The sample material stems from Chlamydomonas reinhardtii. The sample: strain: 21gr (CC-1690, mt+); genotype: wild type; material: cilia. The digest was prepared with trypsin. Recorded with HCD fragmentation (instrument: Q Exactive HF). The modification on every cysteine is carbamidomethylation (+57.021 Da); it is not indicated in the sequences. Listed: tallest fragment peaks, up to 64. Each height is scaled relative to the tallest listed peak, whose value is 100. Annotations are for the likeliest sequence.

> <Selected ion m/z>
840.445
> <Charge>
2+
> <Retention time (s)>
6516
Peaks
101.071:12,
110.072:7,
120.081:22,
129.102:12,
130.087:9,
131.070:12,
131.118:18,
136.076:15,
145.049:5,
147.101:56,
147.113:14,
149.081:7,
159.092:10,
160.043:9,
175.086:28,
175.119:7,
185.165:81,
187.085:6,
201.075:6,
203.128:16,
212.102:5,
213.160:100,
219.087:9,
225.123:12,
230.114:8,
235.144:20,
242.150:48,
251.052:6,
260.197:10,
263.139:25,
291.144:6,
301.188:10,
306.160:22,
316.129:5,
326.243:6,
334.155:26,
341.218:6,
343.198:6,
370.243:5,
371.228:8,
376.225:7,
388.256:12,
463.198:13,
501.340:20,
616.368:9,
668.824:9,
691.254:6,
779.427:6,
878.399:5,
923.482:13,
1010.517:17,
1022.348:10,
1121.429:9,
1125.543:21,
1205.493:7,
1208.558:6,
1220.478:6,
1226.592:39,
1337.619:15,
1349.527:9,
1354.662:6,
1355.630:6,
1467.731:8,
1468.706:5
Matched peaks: [(213.16, "b2"), (185.17, "a2"), (242.15, "internal IQ"), (1226.59, "y11"), (1125.54, "y10"), (501.34, "y4"), (1010.52, "y9"), (136.08, "Imm-Y"), (1337.62, "y12-17"), (147.11, "y1"), (923.48, "y8"), (101.07, "Imm-Q"), (129.10, "y1-18"), (388.26, "y3"), (260.20, "y2"), (616.37, "y5"), (130.09, "y1-17"), (668.82, "y12-18^2"), (371.23, "y3-17"), (230.11, "internal QT"), (1467.73, "y13"), (326.24, "b3"), (341.22, "internal VIQ"), (779.43, "y6"), (343.20, "internal IQT"), (212.10, "internal QT-18"), (370.24, "y3-18")]
Shortlist:
* IVIQTDSGSYDLQIK [99%]
Modifications: none
Calculated mass: 1678.8778 Da
Share of listed intensity explained: 54%
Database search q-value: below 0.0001
Source protein: Calponin-homology (CH) domain-containing protein (CHLRE_17g704300v5, A0A2K3CP55)
Taxon: Chlamydomonas reinhardtii
Measured neutral mass: 1678.875 Da